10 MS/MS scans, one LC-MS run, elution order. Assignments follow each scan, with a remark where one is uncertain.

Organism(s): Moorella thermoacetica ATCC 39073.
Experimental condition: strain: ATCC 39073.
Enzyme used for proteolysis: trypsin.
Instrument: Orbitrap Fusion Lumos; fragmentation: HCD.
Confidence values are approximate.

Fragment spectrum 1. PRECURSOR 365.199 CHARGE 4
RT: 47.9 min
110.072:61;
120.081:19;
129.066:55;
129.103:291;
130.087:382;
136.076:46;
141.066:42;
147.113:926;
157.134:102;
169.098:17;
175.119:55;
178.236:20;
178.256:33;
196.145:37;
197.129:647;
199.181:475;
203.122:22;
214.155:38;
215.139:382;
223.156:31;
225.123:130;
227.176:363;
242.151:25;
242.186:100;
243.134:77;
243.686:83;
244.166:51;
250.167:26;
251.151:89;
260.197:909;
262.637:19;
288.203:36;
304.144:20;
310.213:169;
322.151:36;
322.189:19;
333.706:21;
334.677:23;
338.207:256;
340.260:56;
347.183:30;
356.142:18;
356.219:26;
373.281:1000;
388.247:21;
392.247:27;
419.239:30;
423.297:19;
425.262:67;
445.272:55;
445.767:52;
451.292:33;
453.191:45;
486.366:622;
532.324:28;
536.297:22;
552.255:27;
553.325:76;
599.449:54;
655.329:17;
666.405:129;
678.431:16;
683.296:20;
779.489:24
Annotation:
mz,ion
147.113,y1 +K
244.166,y2 +P
678.431,y6
388.247,y7^2+ +P
322.151,b3 +PSH
453.191,b4 +M
552.255,b5 +V
683.296,b6 +M
129.103,y1-H2O
130.087,y1-NH3
304.144,b3-H2O
110.072,imm(H)
Possible peptides:
1. PSHMVMPAIHLPK, probability 98%
PTMs: none | Calculated monoisotopic mass: 1456.7683 Da | Intensity explained: 22% | Backbone bonds with an ion: 7 of 12 | Residues the ladder does not order: P1-H3, A8-L11

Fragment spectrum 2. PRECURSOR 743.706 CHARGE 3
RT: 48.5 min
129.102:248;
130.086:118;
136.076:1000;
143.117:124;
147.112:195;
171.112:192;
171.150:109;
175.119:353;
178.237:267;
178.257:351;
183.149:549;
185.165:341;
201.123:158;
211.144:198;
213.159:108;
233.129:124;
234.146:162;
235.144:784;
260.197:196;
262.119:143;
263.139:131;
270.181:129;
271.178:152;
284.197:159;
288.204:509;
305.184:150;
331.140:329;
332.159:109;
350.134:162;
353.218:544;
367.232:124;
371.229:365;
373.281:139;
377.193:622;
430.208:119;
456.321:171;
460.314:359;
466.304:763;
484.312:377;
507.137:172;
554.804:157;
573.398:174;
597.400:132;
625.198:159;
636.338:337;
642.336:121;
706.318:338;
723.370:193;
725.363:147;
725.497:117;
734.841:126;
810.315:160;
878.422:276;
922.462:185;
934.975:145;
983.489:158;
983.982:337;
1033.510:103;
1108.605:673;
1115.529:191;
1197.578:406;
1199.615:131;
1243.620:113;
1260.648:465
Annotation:
mz,ion
147.112,y1 +K
234.146,y2 +S
305.184,y3 +A
636.338,y6 +PYA
723.370,y7 +S
922.462,y9 +AQ
1260.648,y12 +PLQ
878.422,y16^2+
934.975,y17^2+ +I
983.489,y18^2+ +P
263.139,b2 +YV
129.102,y1-H2O
130.086,y1-NH3
1033.510,y10-NH3
1243.620,y12-NH3
235.144,a2
706.318,internal PIDENH
136.076,imm(Y)
Possible peptides:
1. YVPIDENHPLQAQSPYAASK isolated at M+1, probability 99%
PTMs: none | Calculated monoisotopic mass: 2227.0909 Da | Intensity explained: 31% | Backbone bonds with an ion: 10 of 19 | Residues the ladder does not order: Y1-V2, D5-H8, P9-Q11, A12-Q13, P15-A17

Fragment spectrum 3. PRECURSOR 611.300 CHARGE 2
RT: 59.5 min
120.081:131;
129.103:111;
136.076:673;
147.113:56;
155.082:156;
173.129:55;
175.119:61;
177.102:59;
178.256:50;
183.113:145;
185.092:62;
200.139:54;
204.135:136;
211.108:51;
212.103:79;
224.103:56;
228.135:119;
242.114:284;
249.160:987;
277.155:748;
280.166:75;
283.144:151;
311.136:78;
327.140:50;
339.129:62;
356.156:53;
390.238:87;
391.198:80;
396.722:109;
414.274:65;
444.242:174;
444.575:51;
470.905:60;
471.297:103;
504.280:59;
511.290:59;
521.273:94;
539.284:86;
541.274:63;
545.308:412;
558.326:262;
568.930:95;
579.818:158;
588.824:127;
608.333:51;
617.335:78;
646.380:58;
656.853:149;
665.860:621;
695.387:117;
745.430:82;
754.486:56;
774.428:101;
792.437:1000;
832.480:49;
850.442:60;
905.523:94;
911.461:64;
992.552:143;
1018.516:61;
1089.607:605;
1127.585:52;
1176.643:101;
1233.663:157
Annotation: -
Possible peptides: no confident match

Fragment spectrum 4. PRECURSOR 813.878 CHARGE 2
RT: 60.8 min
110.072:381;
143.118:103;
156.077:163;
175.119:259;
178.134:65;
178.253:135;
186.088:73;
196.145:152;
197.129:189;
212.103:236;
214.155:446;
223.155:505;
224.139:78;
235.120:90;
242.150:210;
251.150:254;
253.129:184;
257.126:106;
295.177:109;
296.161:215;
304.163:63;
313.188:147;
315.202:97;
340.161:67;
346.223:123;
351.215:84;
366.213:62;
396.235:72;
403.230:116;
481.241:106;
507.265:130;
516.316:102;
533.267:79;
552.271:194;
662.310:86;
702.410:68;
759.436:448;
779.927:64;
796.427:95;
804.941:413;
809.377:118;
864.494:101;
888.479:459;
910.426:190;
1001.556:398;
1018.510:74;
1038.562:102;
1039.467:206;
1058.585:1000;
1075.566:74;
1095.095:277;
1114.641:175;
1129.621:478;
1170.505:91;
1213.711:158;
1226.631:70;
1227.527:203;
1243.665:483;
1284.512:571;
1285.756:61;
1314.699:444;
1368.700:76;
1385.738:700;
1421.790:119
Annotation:
mz,ion
175.119,y1 +R
533.267,y4 +EQT
662.310,y5 +E
809.377,y6 +F
910.426,y7 +T
1039.467,y8 +E
1170.505,y9 +M
1227.527,y10 +G
212.103,b3-H2O
Possible peptides:
1. ATGIGGMETFEEQTR, probability 90%
PTMs: none | Calculated monoisotopic mass: 1625.7355 Da | Intensity explained: 11% | Backbone bonds with an ion: 8 of 14 | Residues the ladder does not order: A1-G5, E12-T14

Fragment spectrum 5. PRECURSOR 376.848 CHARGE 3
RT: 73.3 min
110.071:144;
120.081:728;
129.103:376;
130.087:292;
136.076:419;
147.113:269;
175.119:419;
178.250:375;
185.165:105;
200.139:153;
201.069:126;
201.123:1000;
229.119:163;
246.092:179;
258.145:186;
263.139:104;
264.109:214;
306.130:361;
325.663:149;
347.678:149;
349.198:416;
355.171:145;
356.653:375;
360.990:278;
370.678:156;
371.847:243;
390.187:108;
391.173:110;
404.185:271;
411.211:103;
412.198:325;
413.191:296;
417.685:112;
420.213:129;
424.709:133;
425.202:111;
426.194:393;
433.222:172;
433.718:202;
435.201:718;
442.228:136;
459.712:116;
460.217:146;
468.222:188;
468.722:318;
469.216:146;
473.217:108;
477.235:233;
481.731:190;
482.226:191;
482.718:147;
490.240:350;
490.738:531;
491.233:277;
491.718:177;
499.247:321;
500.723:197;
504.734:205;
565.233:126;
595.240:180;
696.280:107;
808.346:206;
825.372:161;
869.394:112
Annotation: -
Possible peptides: unknown

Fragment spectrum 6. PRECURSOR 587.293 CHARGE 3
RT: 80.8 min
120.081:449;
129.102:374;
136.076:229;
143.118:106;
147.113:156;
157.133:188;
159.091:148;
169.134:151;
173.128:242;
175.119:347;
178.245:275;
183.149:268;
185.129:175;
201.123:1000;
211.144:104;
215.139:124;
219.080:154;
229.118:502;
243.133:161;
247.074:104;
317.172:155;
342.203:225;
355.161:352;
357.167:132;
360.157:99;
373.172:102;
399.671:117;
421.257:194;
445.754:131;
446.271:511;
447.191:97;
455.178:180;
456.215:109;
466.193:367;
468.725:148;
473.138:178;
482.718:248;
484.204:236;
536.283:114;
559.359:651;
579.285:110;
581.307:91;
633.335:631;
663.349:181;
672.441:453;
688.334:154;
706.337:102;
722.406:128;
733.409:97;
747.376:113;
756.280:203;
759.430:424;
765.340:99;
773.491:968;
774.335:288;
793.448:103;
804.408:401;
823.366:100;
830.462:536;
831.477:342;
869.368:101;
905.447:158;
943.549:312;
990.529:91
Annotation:
mz,ion
175.119,y1 +R
421.257,y3 +FV
536.283,y4 +D
633.335,y5 +P
317.172,y5^2+
747.376,y6 +N
804.408,y7 +G
905.447,y8 +T
706.337,b6
447.191,b4-NH3
688.334,b6-H2O
120.081,imm(F)
136.076,imm(Y)
Possible peptides:
1. QYTAIEFTGNPDFVR isolated at M+2, probability 99%
PTMs: none | Calculated monoisotopic mass: 1756.8420 Da | Intensity explained: 20% | Backbone bonds with an ion: 8 of 14 | Residues the ladder does not order: Q1-E6, F13-V14

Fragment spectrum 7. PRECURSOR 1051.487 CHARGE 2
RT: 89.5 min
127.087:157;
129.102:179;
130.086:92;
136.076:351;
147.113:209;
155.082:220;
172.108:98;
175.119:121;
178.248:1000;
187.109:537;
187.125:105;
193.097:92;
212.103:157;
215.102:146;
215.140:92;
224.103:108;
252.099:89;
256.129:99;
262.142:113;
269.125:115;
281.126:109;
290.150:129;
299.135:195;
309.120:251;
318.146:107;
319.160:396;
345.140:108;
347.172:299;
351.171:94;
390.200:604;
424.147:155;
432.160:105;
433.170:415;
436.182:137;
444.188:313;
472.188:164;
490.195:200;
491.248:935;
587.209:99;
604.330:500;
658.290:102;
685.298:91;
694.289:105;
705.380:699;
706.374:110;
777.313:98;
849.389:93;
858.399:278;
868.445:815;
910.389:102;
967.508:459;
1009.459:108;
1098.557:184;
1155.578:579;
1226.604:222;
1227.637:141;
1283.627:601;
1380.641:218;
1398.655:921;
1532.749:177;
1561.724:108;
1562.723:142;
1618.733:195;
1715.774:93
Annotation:
mz,ion
147.113,y1 +K
262.142,y2 +D
319.160,y3 +G
390.200,y4 +A
491.248,y5 +T
604.330,y6 +L
705.380,y7 +T
868.445,y8 +Y
967.508,y9 +V
1098.557,y10 +M
1155.578,y11 +G
1226.604,y12 +A
1283.627,y13 +G
1398.655,y14 +N(+0.98)
1561.724,y15 +Y
1618.733,y16 +G
1715.774,y17 +P
858.399,y17^2+
215.102,b2 +DV
129.102,y1-H2O
130.086,y1-NH3
1380.641,y14-H2O
849.389,y17-H2O^2+
685.298,b7-H2O
187.109,a2
127.087,internal GP-CO
155.082,internal GP
212.103,internal GPG
215.140,internal TL
269.125,internal NGP
318.146,internal PGY
345.140,internal TAGD
433.170,internal PGYN(+0.98)
490.195,internal PGYN(+0.98)G
136.076,imm(Y)
1562.723,y15 iso1
Possible peptides:
1. DVNGPGYN(+0.98)GAGMVYTLTAGDK isolated at M+1, probability 90%
PTMs: deamidation on N8 | Calculated monoisotopic mass: 2099.9470 Da | Intensity explained: 71% | Backbone bonds with an ion: 18 of 20 | Residues the ladder does not order: D1-V2, N3-G4

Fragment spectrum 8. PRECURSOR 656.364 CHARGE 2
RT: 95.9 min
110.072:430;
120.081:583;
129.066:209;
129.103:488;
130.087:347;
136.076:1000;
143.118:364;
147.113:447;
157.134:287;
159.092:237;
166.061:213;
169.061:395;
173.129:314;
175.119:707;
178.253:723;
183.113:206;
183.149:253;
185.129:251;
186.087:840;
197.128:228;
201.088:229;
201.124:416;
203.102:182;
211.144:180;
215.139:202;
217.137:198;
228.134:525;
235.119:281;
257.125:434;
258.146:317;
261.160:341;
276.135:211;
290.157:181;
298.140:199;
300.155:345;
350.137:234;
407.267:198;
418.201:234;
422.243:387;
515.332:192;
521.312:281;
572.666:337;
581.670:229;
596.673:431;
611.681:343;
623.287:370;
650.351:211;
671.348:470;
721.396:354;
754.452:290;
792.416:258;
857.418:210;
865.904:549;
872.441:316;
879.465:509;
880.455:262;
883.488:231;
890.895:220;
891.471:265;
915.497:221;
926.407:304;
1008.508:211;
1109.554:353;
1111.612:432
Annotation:
mz,ion
147.113,y1 +K
407.267,y3 +FL
754.452,y6 +YAI
883.488,y7 +E
1111.612,y9 +DL
201.124,b2 +VT
129.103,y1-H2O
130.087,y1-NH3
183.113,b2-H2O
298.140,b3-H2O
173.129,a2
120.081,imm(F)
136.076,imm(Y)
Possible peptides:
1. VTDLEYAIFLK, probability 99%
PTMs: none | Calculated monoisotopic mass: 1310.7122 Da | Intensity explained: 24% | Backbone bonds with an ion: 5 of 10 | Residues the ladder does not order: V1-T2, D3-L4, Y6-I8, F9-L10

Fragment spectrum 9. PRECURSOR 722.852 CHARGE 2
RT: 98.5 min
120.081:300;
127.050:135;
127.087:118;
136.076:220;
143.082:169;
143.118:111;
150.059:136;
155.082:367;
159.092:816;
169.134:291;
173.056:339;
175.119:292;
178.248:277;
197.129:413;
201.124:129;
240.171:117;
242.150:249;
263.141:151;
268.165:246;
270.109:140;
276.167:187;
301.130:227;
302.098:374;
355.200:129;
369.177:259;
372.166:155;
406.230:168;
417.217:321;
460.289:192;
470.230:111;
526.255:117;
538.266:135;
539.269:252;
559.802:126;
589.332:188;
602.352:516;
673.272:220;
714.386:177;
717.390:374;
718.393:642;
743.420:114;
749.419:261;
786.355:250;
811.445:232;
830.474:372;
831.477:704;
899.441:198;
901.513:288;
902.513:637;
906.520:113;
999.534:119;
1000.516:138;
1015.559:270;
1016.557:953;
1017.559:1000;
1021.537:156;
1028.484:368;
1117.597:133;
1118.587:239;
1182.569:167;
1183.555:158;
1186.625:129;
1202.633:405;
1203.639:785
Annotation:
mz,ion
150.059,y1 +M
263.141,y2 +I
417.217,y4 +PG
673.272,b5
786.355,b6 +I
899.441,b7 +L
1028.484,b8 +E
1182.569,b10 +PG
136.076,imm(Y)
159.092,imm(W)
Possible peptides:
1. WAYHDILEPGIM, probability 85%
PTMs: none | Calculated monoisotopic mass: 1443.6857 Da | Intensity explained: 16% | Backbone bonds with an ion: 6 of 11 | Residues the ladder does not order: W1-D5, P9-G10

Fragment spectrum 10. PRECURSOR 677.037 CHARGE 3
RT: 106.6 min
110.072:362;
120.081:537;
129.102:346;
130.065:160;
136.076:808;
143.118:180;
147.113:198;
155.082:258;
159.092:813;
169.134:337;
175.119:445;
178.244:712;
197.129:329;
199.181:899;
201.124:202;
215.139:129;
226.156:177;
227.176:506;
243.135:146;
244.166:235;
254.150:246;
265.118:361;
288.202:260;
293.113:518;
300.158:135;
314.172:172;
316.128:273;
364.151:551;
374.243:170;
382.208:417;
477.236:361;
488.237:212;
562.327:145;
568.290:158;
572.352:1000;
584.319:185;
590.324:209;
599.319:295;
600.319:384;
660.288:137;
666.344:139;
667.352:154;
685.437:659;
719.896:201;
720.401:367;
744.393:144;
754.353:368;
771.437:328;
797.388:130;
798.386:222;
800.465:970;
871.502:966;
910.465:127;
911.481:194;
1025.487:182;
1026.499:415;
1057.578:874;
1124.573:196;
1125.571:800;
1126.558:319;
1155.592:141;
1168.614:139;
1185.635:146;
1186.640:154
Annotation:
mz,ion
175.119,y1 +R
288.202,y2 +L
572.352,y5 +GQV
685.437,y6 +I
800.465,y7 +D
871.502,y8 +A
1057.578,y9 +W
1185.635,y10 +Q
719.896,y13^2+ +PGV
293.113,b2 +YE
364.151,b3 +A
477.236,b4 +L
590.324,b5 +L
744.393,b7 +PG
1168.614,y10-NH3
584.319,y10-H2O^2+
265.118,a2
562.327,a5
155.082,internal PG
199.181,internal LL-CO
227.176,internal LL
254.150,internal PGV
300.158,internal ADI
314.172,internal EAL
382.208,internal PGVQ
568.290,internal PGVQW
136.076,imm(Y)
159.092,imm(W)
720.401,y13^2+ iso1
1186.640,y10 iso1
Possible peptides:
1. YEALLPGVQWADIGQVLR isolated at M+1, probability 99%
PTMs: none | Calculated monoisotopic mass: 2027.0840 Da | Intensity explained: 59% | Backbone bonds with an ion: 13 of 17 | Residues the ladder does not order: Y1-E2, P6-G7, G14-V16